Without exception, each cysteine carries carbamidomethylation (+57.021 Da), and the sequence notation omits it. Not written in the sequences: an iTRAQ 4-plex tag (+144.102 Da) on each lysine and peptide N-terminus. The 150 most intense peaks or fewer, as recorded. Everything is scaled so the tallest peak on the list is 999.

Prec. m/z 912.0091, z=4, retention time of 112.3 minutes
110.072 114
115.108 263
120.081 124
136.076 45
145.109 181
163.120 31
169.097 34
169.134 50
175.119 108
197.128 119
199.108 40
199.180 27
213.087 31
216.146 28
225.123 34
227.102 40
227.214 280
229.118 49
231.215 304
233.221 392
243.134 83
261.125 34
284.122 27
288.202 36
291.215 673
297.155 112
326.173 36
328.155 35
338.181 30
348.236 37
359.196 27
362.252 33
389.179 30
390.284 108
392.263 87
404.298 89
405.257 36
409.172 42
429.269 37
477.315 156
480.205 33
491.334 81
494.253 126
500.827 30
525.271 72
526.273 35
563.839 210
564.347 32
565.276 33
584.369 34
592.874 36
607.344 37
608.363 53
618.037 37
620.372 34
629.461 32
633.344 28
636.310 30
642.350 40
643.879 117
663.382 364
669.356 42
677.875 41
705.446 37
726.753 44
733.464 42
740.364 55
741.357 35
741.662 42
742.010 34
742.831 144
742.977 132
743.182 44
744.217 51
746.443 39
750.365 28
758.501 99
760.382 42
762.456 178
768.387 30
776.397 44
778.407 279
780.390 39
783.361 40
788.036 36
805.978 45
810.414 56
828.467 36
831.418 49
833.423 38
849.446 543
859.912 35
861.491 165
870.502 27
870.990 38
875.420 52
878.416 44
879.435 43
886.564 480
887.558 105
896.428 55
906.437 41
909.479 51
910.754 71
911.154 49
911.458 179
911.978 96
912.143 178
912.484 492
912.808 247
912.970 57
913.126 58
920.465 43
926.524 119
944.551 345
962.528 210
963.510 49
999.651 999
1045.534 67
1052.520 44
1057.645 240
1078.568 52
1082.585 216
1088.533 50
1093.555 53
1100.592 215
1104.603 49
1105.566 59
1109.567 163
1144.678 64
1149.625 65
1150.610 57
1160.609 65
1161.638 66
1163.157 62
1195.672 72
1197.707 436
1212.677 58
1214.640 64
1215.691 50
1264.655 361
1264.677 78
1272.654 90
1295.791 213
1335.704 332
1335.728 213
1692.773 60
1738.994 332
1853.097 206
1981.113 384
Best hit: LKVEQIPAQLDSQIELTEVLM[Oxidation]IADGESVK
Confidence: almost certain, 99%
Error: +3.1 ppm | Share of listed intensity explained: 38% | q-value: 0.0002 | Order taken from the database: L1-V3, P7-A8, L10-D11, I14-E15, T17-L20, G25-E26
Annotated peaks:
reporter ion: 115.108
tag ion: 145.109
internal-PA: 169.097
internal-IE-H2O: 225.123
internal-VE: 229.118
internal-IE: 243.134
internal-LM[Oxidation]: 261.125
y1: 291.215
internal-PAQ: 297.155
y2: 390.284
y3: 477.315
internal-PAQLD: 525.271
internal-PAQLD isotope: 526.273
b8(2+): 584.369
b3: 629.461
y5: 663.382
b4: 758.501
b11(2+): 762.456
y13(2+): 776.397
y6: 778.407
b12(2+): 805.978
y7: 849.446
b13-NH3(2+): 861.491
b5: 886.564
y8: 962.528
b6: 999.651
y9: 1109.567
b9: 1295.791
b13: 1738.994
b15: 1981.113

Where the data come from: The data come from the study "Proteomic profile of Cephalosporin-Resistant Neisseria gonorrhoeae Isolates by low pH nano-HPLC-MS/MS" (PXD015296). Sample source (organism): Neisseria gonorrhoeae. The study compares the whole-cell proteomes of three extended-spectrum cephalosporin-resistant Neisseria gonorrhoeae clinical isolates with the susceptible reference strain ATCC 49226 to explore resistance mechanisms. All four strains were labelled with iTRAQ 4plex, mixed, and fractionated by high-pH reversed-phase chromatography before low-pH nano-LC-MS/MS. Conditions of this sample: material: cells; medium: GC agar; time: 20 h growth; extract: whole-cell lysate, tryptic peptides; itraq channels: reference strain ATCC 49226 (114) and three cephalosporin-resistant clinical isolates (115, 116, 117). Proteins were subjected to digestion with trypsin. Measured on Q Exactive.